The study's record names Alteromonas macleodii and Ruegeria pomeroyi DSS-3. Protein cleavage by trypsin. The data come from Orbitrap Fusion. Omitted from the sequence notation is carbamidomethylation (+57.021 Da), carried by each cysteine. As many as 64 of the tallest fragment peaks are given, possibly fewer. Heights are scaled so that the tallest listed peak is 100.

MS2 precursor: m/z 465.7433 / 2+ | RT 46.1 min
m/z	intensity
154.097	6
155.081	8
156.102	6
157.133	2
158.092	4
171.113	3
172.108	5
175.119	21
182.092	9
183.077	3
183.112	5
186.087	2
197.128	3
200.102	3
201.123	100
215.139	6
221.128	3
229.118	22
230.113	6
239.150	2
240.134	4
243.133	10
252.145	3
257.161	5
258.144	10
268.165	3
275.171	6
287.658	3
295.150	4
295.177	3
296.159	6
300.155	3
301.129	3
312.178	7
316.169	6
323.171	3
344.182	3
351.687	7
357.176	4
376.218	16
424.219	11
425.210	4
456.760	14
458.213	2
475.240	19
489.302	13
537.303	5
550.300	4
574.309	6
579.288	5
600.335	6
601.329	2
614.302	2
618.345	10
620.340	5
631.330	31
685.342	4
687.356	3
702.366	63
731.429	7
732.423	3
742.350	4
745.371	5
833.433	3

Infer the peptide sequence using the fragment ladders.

Precursor record: m/z 465.7433 | charge 2+ | neutral mass 929.472 Da.

y-ion series, C-terminus onward, starting at 19.018 (water plus a proton):
y1 175.119: +156.101 = R
y2 312.178: +137.059 = H
y3 475.240: +163.062 = Y
y4 574.309: +99.069 = V
y5 631.330: +57.021 = G
y6 702.366: +71.036 = A
The whole peptide (MH+) lies 228.11 above the last y ion, matching a gap that could be D + L/I, or E + V

b series from the N-terminal end, starting value H+ (1.007):
b2 229.118: +228.111 = a gap that could be D + L/I, or E + V, or M + P
b3 300.155: +71.037 = A
b4 357.176: +57.021 = G

What the steps support is <gap 228.111>AGVYHR; they leave the rest open.

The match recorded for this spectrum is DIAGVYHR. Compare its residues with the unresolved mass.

DI weighs 228.111, for the gap of 228.111.
The whole peptide comes to 929.472 Da, against 929.472 measured.

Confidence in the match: near certain
Peaks accounted for: 175.119 y(1), 312.178 y(2), 475.240 y(3), 574.309 y(4), 287.658 y(4)^2+, 631.330 y(5), 316.169 y(5)^2+, 702.366 y(6), 351.687 y(6)^2+, 229.118 b(2), 300.155 b(3), 357.176 b(4), 158.092 y(1)-NH3, 295.150 y(2)-NH3, 458.213 y(3)-NH3, 614.302 y(5)-NH3, 685.342 y(6)-NH3, 201.123 a(2), 301.129 int(YH)
Another precursor seems to contribute: QALEITQK (2+), giving 200.102 b(2), 275.171 y(2), 376.218 y(3), 489.302 y(4), 618.345 y(5), 731.429 y(6)